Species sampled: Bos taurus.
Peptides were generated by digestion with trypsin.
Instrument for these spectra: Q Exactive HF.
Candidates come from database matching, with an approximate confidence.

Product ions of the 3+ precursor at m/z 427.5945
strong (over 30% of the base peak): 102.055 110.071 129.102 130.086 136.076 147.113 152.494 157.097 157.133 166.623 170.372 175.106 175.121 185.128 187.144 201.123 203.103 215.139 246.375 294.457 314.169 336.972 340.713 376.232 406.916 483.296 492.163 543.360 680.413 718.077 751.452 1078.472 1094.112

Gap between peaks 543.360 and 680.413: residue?
Here the gap is 137.053, a match for histidine (H) with its residue mass of 137.059.

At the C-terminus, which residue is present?
Arginine, symbol R.

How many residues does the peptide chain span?
12 residues.

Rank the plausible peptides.
TTITLAHLLAAR (99%)

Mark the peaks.
175.121 y1, 543.360 y5, 680.413 y6, 340.713 y6^2, 751.452 y7, 376.232 y7^2, 483.296 y9^2, 203.103 b2, 175.106 a2, 110.071 imm(H)

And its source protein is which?
Family with sequence similarity 98 member B (FAM98B, A0AAA9T5P2), residues 264 to 275.

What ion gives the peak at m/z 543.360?
The signal at m/z 543.360 is annotated y5: the last 5 residues (LLAAR), charge 1+.

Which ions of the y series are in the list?
y1, y5, y6, y7 and y9.